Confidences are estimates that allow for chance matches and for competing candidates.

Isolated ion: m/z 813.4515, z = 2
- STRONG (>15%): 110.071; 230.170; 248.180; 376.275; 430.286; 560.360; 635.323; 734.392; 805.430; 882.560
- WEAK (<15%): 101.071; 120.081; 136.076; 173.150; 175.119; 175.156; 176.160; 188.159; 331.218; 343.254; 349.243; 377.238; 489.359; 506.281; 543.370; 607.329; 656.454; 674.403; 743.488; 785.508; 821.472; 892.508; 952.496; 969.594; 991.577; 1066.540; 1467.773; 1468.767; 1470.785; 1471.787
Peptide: [TMT6plex]-FEEVAFNPSK[TMT6plex]
Confidence: near certain
Chemical formula: C70[13C]8H118N14[15N]2O21
Share of listed intensity explained: 57%
Backbone bonds with an ion: 8 of 9
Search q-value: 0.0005
Termini: one end was not made by the enzyme
Peak labels: 120.081: imm(F), 230.170: whole tag, 349.243: a1, 376.275: y1, 377.238: b1, 506.281: b2, 560.360: y3, 607.329: a3, 635.323: b3, 674.403: y4, 734.392: b4, 805.430: b5, 821.472: y5, 892.508: y6, 952.496: b6, 991.577: y7, 1066.540: b7

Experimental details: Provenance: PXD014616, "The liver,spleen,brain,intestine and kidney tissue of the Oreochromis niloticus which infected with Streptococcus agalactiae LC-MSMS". Origin (species): Oreochromis niloticus niloticus. Sample conditions: fraction: 10. The protease here was trypsin. The measurements used Q Exactive as the mass spectrometer and HCD for fragmentation.